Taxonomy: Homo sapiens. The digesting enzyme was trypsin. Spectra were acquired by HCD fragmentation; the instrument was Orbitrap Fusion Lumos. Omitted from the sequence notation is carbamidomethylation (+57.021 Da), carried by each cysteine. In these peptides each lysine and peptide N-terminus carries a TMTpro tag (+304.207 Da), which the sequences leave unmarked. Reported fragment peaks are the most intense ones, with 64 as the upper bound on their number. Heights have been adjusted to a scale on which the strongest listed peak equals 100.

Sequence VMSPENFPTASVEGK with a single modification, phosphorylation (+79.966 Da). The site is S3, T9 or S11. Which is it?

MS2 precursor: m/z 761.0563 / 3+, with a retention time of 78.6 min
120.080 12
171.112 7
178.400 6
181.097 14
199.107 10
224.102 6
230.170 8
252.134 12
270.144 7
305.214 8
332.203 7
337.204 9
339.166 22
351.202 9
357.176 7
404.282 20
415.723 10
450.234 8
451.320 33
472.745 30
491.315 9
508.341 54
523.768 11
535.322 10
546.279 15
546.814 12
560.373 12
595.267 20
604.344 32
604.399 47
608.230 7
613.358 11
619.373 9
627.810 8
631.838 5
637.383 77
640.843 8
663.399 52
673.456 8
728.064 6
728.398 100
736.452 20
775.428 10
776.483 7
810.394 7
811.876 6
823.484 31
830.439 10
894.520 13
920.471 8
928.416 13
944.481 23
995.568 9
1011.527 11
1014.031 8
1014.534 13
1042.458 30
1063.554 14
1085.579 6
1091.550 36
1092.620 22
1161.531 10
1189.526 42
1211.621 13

Assigned site S3: VMS(+79.97)PENFPTASVEGK. S3 accounts for b6 at 1042.458, y8 at 1092.620 and b7 at 1189.526, which T9 cannot do. Take y5 at 823.484, b6 at 1042.458 and b7 at 1189.526: this evidence fits S3 and not S11.

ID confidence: 0.99
Assignments:
y1: 451.32
y2: 508.34
y3: 637.38
y4: 736.45
y5: 823.48
y6: 894.52
y7: 995.57
y8: 1092.62
y8 2+: 546.81
b1: 404.28
b2: 535.32
b5: 928.42
b6: 1042.46
b7: 1189.53
y2-NH3: 491.32
y3-H2O: 619.37
b3-H3PO4: 604.34
b5-H3PO4: 830.44
b6-H3PO4: 944.48
b7-H3PO4: 1091.55
a7: 1161.53
precursor-H3PO4 3+: 728.40
int(PT-CO): 171.11
int(PT-H2O): 181.10
int(PT): 199.11
int(PTA-H2O): 252.13
int(PTA): 270.14
int(PTAS): 357.18
imm. F: 120.08
tag ion: 305.21